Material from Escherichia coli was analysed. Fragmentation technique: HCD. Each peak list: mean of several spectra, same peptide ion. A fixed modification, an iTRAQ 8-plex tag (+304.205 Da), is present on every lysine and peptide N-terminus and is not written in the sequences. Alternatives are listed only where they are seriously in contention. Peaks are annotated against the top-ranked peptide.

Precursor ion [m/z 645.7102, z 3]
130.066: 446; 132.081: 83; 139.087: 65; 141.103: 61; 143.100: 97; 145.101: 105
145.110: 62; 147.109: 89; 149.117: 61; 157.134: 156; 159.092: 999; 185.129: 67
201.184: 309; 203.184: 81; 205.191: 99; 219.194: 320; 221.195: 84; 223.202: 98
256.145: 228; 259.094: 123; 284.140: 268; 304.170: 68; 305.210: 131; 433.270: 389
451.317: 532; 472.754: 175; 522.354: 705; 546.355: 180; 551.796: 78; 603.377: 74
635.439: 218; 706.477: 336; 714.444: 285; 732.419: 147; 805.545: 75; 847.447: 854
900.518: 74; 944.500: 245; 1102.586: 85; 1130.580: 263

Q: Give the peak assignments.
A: 451.32 y1 +K, 522.35 y2 +A, 635.44 y3 +I, 706.48 y4 +A, 805.55 y5 +V, 433.27 b1 +Q, 546.36 b2 +L, 603.38 b3 +G, 732.42 b4 +E, 847.45 b5 +D, 944.50 b6 +P, 1130.58 b7 +W, 1102.59 a7, 157.13 int. AI-CO, 185.13 int. AI, 256.15 int. PW-CO, 284.14 int. PW, 159.09 Imm-W, 305.21 cleaved tag

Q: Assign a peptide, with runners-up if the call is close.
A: QLGEDPWVAIAK
How sure: secure

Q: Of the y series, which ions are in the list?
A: y1, y2, y3, y4 and y5.

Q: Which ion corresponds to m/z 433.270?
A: m/z 433.270 is labelled b1, which refers to the first residue (Q), charge 1+.